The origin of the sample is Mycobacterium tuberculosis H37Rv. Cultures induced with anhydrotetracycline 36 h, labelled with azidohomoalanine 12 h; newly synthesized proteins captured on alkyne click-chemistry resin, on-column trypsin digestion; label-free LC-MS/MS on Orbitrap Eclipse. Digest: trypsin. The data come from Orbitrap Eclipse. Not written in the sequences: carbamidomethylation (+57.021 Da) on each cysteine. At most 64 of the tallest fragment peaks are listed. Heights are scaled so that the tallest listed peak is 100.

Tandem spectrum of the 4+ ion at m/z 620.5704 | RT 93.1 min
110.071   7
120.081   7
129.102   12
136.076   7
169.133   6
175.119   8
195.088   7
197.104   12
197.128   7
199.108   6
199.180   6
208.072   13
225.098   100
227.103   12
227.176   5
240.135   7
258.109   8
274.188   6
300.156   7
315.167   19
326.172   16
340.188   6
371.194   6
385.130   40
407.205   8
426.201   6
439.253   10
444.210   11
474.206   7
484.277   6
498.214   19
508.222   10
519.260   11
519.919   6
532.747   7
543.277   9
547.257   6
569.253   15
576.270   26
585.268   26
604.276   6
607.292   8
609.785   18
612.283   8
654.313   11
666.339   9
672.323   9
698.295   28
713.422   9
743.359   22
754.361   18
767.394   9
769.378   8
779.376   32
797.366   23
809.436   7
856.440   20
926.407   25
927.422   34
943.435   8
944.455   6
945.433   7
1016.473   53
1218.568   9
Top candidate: AGELLPVEIPEIPEHTPNGSSHR (0.90)
Modified residues: none | Chemical formula: C108H171N31O36 | Calculated monoisotopic mass: 2478.2503 Da | Backbone bonds with an ion: 8 of 22 | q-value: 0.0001 | From protein: CTP synthase (pyrG, P9WHK7) | Measured neutral mass: 2478.252 Da
Fragment assignments:
175.12 → y1
754.36 → y7
1218.57 → y11
609.79 → y11²⁺
779.38 → y14²⁺
519.92 → y14³⁺
258.11 → b3
371.19 → b4
484.28 → b5
809.44 → b8
110.07 → imm. H